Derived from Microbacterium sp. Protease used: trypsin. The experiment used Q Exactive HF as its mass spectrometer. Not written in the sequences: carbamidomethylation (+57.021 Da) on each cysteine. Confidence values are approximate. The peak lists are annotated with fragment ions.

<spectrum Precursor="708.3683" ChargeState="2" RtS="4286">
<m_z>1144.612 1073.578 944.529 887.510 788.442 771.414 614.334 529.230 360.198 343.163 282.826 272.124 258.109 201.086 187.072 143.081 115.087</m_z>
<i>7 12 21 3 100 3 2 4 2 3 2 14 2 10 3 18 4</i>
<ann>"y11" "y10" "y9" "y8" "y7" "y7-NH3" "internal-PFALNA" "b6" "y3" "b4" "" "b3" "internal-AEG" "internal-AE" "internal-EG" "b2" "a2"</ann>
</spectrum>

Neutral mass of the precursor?
1414.722 Da; that is (m/z − 1.00728) times 2.

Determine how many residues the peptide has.
Peptide length = 14 residues.

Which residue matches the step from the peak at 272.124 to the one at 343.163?
It works out to 71.039, which fits alanine (A) (residue mass 71.037).

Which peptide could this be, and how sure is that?
AAEAEGVPFALNAR, 99%

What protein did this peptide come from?
Isocitrate lyase/phosphoenolpyruvate mutase family protein (PWF71_09870, A0AAJ5SH37, Microbacterium maritypicum), residues 129 to 142 (other genes whose proteins hold it: 1).

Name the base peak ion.
At m/z 788.442 the ion is y7, which denotes the last 7 residues (PFALNAR), charge 1+.